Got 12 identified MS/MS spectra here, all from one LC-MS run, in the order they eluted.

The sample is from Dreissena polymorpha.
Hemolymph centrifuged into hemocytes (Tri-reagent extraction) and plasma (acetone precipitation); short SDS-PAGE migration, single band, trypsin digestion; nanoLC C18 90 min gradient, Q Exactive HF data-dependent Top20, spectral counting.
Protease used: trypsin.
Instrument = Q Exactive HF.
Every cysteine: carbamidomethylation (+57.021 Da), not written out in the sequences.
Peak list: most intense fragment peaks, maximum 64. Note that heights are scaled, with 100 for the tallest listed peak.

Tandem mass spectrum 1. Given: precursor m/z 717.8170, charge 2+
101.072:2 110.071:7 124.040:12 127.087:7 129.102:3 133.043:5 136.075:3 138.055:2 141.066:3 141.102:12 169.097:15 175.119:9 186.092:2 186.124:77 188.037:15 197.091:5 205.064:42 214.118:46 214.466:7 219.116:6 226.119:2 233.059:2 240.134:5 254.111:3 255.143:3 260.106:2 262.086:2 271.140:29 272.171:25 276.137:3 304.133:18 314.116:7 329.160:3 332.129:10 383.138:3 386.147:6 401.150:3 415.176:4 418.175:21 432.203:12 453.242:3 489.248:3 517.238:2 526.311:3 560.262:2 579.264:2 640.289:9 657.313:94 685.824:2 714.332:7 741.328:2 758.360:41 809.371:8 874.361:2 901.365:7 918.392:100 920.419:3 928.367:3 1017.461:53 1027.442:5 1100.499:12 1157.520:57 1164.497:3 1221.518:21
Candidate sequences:
1. NVGM[Oxidation]VCTPQCPR: secure, 99%
Fragment ions:
m/z 918.392: y7
m/z 657.313: y5
m/z 186.124: a2
m/z 1157.520: y10-CH4SO
m/z 1017.461: y8
m/z 214.118: b2
m/z 205.064: GM[Oxidation] internal
m/z 758.360: y6
m/z 271.140: b3
m/z 272.171: y2
m/z 418.175: b4
m/z 1221.518: y10
m/z 304.133: VGM[Oxidation] internal
m/z 432.203: y3
m/z 1100.499: y9-CH4SO
m/z 640.289: y5-NH3
m/z 175.119: y1
m/z 901.365: y7-NH3
m/z 386.147: PQC internal
m/z 133.043: C(cam) immonium
m/z 197.091: b2-NH3
m/z 415.176: y3-NH3
m/z 255.143: y2-NH3
m/z 1164.497: y9
m/z 453.242: b5-CH4SO
m/z 401.150: b4-NH3
m/z 254.111: b3-NH3
m/z 226.119: PQ internal
m/z 741.328: y6-NH3
m/z 101.072: Q immonium
m/z 262.086: CT internal
m/z 560.262: y4
m/z 260.106: VC internal

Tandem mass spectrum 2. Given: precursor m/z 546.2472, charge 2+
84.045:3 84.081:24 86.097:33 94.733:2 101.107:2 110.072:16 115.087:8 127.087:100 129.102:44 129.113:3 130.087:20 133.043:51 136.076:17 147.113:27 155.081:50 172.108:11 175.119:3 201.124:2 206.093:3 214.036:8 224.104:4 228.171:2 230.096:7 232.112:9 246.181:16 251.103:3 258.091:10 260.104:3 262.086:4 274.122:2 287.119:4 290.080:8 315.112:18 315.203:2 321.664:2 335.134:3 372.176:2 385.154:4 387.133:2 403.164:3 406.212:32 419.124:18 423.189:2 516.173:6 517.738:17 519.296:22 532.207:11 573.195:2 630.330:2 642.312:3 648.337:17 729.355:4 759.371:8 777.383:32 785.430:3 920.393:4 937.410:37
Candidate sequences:
1. GPCEELCVK: secure, 99%
Fragment ions:
m/z 127.087: a2
m/z 133.043: C(cam) immonium
m/z 155.081: b2
m/z 129.102: y1-H2O
m/z 937.410: y7
m/z 86.097: L/I immonium
m/z 406.212: y3
m/z 777.383: y6
m/z 147.113: y1
m/z 84.081: K-NH3 immonium
m/z 519.296: y4
m/z 130.087: y1-NH3
m/z 419.124: CEE internal
m/z 315.112: b3
m/z 648.337: y5
m/z 517.738: y8^2
m/z 246.181: y2
m/z 532.207: CEEL internal
m/z 258.091: PC internal
m/z 232.112: CV-CO internal
m/z 759.371: y6-H2O
m/z 290.080: CE internal
m/z 230.096: PC-CO internal
m/z 516.173: PCEE internal
m/z 920.393: y7-NH3
m/z 262.086: CE-CO internal
m/z 385.154: ELC-H2O internal
m/z 287.119: a3
m/z 403.164: ELC internal
m/z 84.045: E-H2O immonium
m/z 260.104: CV internal
m/z 630.330: y5-H2O
m/z 228.171: y2-H2O
m/z 387.133: PCE internal
m/z 372.176: EEL internal
m/z 573.195: b5
m/z 274.122: LC internal
m/z 101.107: K immonium

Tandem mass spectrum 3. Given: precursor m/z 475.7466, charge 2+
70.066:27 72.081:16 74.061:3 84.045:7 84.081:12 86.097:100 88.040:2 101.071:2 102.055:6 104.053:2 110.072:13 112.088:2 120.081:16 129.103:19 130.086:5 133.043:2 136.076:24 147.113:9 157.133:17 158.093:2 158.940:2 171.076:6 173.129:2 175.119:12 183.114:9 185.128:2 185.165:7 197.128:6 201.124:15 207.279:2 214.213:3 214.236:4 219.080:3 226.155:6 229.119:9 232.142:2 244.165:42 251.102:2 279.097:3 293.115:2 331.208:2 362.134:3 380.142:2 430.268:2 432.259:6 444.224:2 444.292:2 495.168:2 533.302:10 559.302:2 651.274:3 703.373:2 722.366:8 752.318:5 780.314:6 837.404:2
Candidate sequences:
1. LDYESVPK: secure, 99%
Fragment ions:
m/z 86.097: L/I immonium
m/z 244.165: y2
m/z 70.066: P immonium
m/z 136.076: Y immonium
m/z 129.103: y1-H2O
m/z 72.081: V immonium
m/z 201.124: a2
m/z 84.081: K-NH3 immonium
m/z 147.113: y1
m/z 229.119: b2
m/z 722.366: y6
m/z 84.045: E-H2O immonium
m/z 197.128: VP internal
m/z 102.055: E immonium
m/z 226.155: y2-H2O
m/z 130.086: y1-NH3
m/z 362.134: YES-H2O internal
m/z 279.097: DY internal
m/z 430.268: y4
m/z 559.302: y5
m/z 837.404: y7
m/z 293.115: YE internal
m/z 495.168: DYES internal
m/z 88.040: D immonium
m/z 251.102: DY-CO internal
m/z 380.142: YES internal

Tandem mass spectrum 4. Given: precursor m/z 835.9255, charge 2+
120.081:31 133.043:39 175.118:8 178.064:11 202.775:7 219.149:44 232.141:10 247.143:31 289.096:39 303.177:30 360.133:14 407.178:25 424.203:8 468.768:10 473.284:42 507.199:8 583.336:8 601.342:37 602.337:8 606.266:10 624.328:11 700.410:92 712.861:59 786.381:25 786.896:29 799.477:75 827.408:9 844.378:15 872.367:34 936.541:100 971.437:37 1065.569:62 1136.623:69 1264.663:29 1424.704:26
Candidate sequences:
1. VFCQAEHVVQGIAGR: secure, 99%
Fragment ions:
m/z 936.541: y9
m/z 700.410: y7
m/z 799.477: y8
m/z 1136.623: y11
m/z 1065.569: y10
m/z 712.861: y13^2
m/z 219.149: a2
m/z 473.284: y5
m/z 289.096: CQ internal
m/z 133.043: C(cam) immonium
m/z 601.342: y6
m/z 971.437: b8
m/z 872.367: b7
m/z 120.081: F immonium
m/z 247.143: b2
m/z 303.177: y3
m/z 1264.663: y12
m/z 1424.704: y13
m/z 407.178: b3
m/z 786.381: y14^2
m/z 844.378: a7
m/z 360.133: CQA internal
m/z 624.328: y12-NH3^2
m/z 232.141: y2
m/z 468.768: y9^2
m/z 606.266: b5
m/z 827.408: prec-NH3^2
m/z 175.118: y1
m/z 507.199: FCQA internal

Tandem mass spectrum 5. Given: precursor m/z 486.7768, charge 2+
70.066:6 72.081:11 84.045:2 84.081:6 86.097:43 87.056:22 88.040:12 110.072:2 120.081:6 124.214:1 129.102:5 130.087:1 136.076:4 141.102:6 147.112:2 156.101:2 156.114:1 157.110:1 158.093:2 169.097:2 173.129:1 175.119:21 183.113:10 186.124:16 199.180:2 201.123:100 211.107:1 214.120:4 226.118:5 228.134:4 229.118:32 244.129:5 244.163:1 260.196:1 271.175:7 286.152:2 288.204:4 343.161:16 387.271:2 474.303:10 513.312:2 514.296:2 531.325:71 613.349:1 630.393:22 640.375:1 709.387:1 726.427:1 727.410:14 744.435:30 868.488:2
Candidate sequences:
1. DLNVGSVIR: secure, 99%
Fragment ions:
m/z 201.123: a2
m/z 531.325: y5
m/z 86.097: L/I immonium
m/z 229.118: b2
m/z 744.435: y7
m/z 87.056: N immonium
m/z 630.393: y6
m/z 175.119: y1
m/z 343.161: b3
m/z 186.124: NV-CO internal
m/z 727.410: y7-NH3
m/z 88.040: a1
m/z 72.081: V immonium
m/z 474.303: y4
m/z 271.175: y2-NH3
m/z 226.118: VGS-H2O internal
m/z 244.129: VGS internal
m/z 288.204: y2
m/z 214.120: NV internal
m/z 228.134: LN internal
m/z 387.271: y3
m/z 514.296: y5-NH3
m/z 513.312: y5-H2O
m/z 158.093: y1-NH3
m/z 157.110: y1-H2O
m/z 726.427: y7-H2O
m/z 211.107: b2-H2O

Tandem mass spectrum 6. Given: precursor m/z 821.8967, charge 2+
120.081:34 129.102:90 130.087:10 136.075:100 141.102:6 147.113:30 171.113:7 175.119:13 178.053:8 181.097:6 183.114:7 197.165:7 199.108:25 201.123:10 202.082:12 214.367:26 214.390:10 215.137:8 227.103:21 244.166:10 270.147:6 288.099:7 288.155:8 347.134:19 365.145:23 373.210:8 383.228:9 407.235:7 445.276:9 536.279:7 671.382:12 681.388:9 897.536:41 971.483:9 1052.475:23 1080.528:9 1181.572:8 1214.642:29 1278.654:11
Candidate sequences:
1. NSYPTMTVNVELM[Oxidation]K: probable, 95%
Fragment ions:
m/z 136.075: Y immonium
m/z 129.102: y1-H2O
m/z 147.113: y1
m/z 1214.642: y11-CH4SO
m/z 365.145: b3
m/z 347.134: b3-H2O
m/z 202.082: b2
m/z 1278.654: y11
m/z 130.087: y1-NH3
m/z 1080.528: y9
m/z 1181.572: y10
m/z 536.279: y4
m/z 407.235: y3

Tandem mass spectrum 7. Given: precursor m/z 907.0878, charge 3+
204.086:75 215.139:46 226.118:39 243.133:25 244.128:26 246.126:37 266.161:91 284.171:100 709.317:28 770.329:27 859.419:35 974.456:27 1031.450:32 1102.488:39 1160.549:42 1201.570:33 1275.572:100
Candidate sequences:
1. IDDQQHFFAVDKDWDMTETIHK: probable, 90%
Fragment ions:
m/z 284.171: y2
m/z 1275.572: y10
m/z 266.161: y2-H2O
m/z 215.139: TI internal
m/z 1160.549: y9
m/z 1102.488: b9
m/z 859.419: y7
m/z 1201.570: b10
m/z 1031.450: b8
m/z 974.456: y8
m/z 244.128: DK internal

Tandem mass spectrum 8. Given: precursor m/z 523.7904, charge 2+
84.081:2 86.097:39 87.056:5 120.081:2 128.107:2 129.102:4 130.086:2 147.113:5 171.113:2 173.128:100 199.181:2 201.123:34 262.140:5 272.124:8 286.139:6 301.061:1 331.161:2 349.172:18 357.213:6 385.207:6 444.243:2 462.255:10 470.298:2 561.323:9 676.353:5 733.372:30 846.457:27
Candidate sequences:
1. SLLGDVLSDK: secure, 99%
Fragment ions:
m/z 173.128: a2
m/z 86.097: L/I immonium
m/z 201.123: b2
m/z 733.372: y7
m/z 846.457: y8
m/z 349.172: y3
m/z 462.255: y4
m/z 561.323: y5
m/z 272.124: GDV internal
m/z 286.139: LGD internal
m/z 385.207: LGDV internal
m/z 262.140: y2
m/z 676.353: y6
m/z 147.113: y1
m/z 129.102: y1-H2O
m/z 171.113: LG internal
m/z 130.086: y1-NH3
m/z 444.243: y4-H2O
m/z 84.081: K-NH3 immonium
m/z 331.161: y3-H2O

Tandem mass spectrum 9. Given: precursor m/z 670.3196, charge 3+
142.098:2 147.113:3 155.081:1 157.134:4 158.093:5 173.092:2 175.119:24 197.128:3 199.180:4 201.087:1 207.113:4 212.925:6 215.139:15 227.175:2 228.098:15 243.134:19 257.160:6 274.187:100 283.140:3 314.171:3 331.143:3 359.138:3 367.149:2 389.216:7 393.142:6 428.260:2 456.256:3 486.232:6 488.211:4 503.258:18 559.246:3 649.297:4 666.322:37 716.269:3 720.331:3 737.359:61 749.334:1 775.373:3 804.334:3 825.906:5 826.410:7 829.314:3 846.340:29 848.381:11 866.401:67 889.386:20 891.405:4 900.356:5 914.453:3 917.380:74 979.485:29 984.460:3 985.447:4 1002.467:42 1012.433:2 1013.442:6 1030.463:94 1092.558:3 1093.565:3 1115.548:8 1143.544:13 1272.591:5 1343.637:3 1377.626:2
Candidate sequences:
1. [Acetyl]-ANMTDRDAIIEAYNDVR: secure, 99%
Fragment ions:
m/z 274.187: y2
m/z 1030.463: b9
m/z 917.380: b8
m/z 866.401: y7
m/z 737.359: y6
m/z 1002.467: a9
m/z 666.322: y5
m/z 979.485: y8
m/z 846.340: b7
m/z 175.119: y1
m/z 889.386: a8
m/z 243.134: IE internal
m/z 503.258: y4
m/z 215.139: IE-CO internal
m/z 228.098: b2
m/z 1143.544: b10
m/z 1115.548: a10
m/z 826.410: y14^2 13C
m/z 389.216: y3
m/z 257.160: y2-NH3
m/z 393.142: YND internal
m/z 486.232: y4-NH3
m/z 1013.442: b9-NH3
m/z 900.356: b8-NH3
m/z 1272.591: b11
m/z 825.906: y14^2
m/z 158.093: y1-NH3
m/z 488.211: TDRD internal
m/z 199.180: II-CO internal
m/z 649.297: y5-NH3
m/z 829.314: b7-NH3
m/z 720.331: y6-NH3
m/z 359.138: b3
m/z 314.171: IEA internal
m/z 456.256: RDAI internal
m/z 331.143: a3
m/z 1343.637: b12
m/z 173.092: EA-CO internal
m/z 227.175: II internal
m/z 201.087: EA internal

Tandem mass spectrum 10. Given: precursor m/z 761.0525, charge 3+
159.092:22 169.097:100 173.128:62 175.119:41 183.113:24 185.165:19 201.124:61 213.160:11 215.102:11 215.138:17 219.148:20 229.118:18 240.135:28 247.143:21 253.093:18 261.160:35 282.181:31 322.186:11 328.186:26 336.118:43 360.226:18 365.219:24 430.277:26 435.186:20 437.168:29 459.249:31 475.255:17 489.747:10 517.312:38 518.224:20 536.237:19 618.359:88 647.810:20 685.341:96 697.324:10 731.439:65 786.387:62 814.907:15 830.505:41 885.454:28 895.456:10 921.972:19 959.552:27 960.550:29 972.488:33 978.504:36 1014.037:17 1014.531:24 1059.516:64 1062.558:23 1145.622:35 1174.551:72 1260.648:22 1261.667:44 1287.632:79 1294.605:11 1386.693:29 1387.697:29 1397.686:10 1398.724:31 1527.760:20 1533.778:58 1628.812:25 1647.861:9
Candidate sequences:
1. VTGYDVIFVLDSSVTPEHFR: secure, 99%
Fragment ions:
m/z 685.341: y5
m/z 1287.632: y11
m/z 1174.551: y10
m/z 1059.516: y9
m/z 786.387: y6
m/z 173.128: a2
m/z 201.124: b2
m/z 1533.778: y13
m/z 336.118: GYD internal
m/z 175.119: y1
m/z 261.160: IF internal
m/z 972.488: y8
m/z 459.249: y3
m/z 1386.693: y12
m/z 1387.697: y12 13C
m/z 437.168: TGYD internal
m/z 240.135: b3-H2O
m/z 885.454: y7
m/z 328.186: DVI internal
m/z 183.113: b2-H2O
m/z 247.143: FV internal
m/z 219.148: FV-CO internal
m/z 518.224: b5-H2O
m/z 435.186: GYDV internal
m/z 536.237: b5
m/z 185.165: VI-CO internal
m/z 921.972: y16-H2O^2
m/z 229.118: LD internal
m/z 360.226: VIF internal
m/z 475.255: DVIF internal
m/z 322.186: y2
m/z 213.160: VI internal
m/z 215.102: DV internal
m/z 895.456: b8

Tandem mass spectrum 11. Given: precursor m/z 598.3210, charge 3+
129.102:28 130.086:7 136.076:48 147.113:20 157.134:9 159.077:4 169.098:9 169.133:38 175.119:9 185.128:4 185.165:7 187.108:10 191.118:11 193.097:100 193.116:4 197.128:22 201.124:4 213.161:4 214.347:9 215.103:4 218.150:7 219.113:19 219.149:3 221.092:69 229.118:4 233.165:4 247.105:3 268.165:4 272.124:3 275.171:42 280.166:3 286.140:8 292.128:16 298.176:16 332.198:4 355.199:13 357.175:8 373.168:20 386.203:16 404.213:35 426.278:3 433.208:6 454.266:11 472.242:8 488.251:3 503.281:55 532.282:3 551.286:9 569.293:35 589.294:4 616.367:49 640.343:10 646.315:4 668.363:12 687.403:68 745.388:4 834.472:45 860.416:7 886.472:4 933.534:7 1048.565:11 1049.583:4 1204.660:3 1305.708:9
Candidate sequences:
1. GYAPVTGVDVFAIVEGAK: secure, 99%
Fragment ions:
m/z 193.097: a2
m/z 221.092: b2
m/z 687.403: y7
m/z 503.281: y5
m/z 616.367: y6
m/z 136.076: Y immonium
m/z 834.472: y8
m/z 275.171: y3
m/z 169.133: PV-CO internal
m/z 404.213: y4
m/z 569.293: PVTGVD internal
m/z 129.102: y1-H2O
m/z 197.128: PV internal
m/z 147.113: y1
m/z 219.113: FA internal
m/z 386.203: y4-H2O
m/z 292.128: b3
m/z 298.176: PVT internal
m/z 355.199: PVTG internal
m/z 454.266: PVTGV internal
m/z 1048.565: y10
m/z 191.118: FA-CO internal
m/z 187.108: VD-CO internal
m/z 169.098: AP internal
m/z 157.134: AI-CO internal
m/z 1305.708: y13
m/z 357.175: VEGA internal
m/z 286.140: VEG internal
m/z 130.086: y1-NH3
m/z 933.534: y9
m/z 185.165: IV-CO internal
m/z 218.150: y2
m/z 860.416: b9
m/z 433.208: DVFA internal
m/z 201.124: y2-NH3
m/z 215.103: VD internal
m/z 185.128: AI internal
m/z 213.161: IV internal
m/z 229.118: VE internal
m/z 589.294: b6
m/z 268.165: APV internal
m/z 332.198: FAI internal
m/z 159.077: TG internal
m/z 646.315: b7
m/z 745.388: b8
m/z 280.166: PVT-H2O internal
m/z 488.251: b5
m/z 1204.660: y12
m/z 272.124: GVD internal

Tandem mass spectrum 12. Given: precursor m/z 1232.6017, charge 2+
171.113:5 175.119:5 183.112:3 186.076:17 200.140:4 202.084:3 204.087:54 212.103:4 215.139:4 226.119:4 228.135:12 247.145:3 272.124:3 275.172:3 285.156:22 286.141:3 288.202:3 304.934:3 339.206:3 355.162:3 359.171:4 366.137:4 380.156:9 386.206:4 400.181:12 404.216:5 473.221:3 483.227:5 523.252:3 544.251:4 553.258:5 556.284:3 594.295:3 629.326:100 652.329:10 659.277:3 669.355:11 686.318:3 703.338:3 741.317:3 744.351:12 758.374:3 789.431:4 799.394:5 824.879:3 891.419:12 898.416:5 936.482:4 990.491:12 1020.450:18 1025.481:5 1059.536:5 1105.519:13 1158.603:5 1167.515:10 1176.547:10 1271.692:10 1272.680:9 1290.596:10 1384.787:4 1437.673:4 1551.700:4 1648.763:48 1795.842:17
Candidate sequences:
1. GINLGDVFPNFNADVFDPQEGAK: probable, 90%
Fragment ions:
m/z 629.326: y6
m/z 1648.763: y15
m/z 285.156: b3
m/z 1795.842: y16
m/z 1105.519: y10
m/z 891.419: y8
m/z 744.351: y7
m/z 228.135: IN internal
m/z 990.491: y9
m/z 400.181: NLGD internal
m/z 669.355: b7
m/z 1290.596: y12
m/z 652.329: b7-NH3
m/z 1176.547: y11
m/z 404.216: y4
m/z 898.416: y16^2
m/z 553.258: b6-NH3
m/z 799.394: b8-NH3
m/z 171.113: b2
m/z 226.119: PQ internal
m/z 200.140: y2-H2O
m/z 1437.673: y13
m/z 212.103: PN internal
m/z 386.206: y4-H2O
m/z 359.171: FPN internal
m/z 544.251: PNFNA internal
m/z 1551.700: y14
m/z 824.879: y15^2
m/z 659.277: PNFNAD internal
m/z 272.124: GDV internal
m/z 286.141: LGD internal
m/z 355.162: PQE internal
m/z 247.145: VF internal
m/z 275.172: y3